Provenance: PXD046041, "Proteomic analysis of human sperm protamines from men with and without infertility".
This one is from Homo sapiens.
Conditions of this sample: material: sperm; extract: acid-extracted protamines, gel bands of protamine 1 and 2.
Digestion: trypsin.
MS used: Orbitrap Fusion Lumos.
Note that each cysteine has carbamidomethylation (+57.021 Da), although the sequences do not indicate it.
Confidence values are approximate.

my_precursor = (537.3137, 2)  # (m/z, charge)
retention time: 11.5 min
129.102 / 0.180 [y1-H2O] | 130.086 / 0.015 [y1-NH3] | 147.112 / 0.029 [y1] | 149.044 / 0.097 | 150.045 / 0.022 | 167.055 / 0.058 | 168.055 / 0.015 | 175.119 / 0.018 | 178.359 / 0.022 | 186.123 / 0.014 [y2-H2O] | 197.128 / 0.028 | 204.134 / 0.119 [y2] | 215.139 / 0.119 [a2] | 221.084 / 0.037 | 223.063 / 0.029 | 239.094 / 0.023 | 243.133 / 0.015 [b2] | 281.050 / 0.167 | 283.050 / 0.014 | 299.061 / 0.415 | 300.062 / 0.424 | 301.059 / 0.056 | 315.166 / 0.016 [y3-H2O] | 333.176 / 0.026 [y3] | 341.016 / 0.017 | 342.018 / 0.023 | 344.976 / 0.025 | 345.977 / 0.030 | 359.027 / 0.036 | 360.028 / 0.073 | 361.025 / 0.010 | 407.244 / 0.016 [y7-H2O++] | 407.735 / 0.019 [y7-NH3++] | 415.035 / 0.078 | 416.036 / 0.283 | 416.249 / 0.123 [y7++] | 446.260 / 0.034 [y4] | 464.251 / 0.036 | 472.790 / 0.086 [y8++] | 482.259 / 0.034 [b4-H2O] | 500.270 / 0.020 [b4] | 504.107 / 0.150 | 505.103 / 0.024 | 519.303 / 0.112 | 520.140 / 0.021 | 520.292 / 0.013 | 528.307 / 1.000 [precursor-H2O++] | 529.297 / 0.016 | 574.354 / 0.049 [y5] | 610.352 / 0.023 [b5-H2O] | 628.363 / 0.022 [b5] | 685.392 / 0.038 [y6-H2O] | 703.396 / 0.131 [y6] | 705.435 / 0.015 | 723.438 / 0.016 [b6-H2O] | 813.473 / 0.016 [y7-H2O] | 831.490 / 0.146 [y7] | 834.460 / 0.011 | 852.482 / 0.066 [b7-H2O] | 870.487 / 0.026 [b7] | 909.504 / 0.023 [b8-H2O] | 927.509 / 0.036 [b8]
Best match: EIKEKLEGK
Conf.: secure
Chemical formula: C47H84N12O16 | Precursor error: +0.0 ppm | Intensity explained: 51% | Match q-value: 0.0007 | Source protein: A-kinase anchor protein 4 (AKAP4, Q5JQC9) | Taxon: Homo sapiens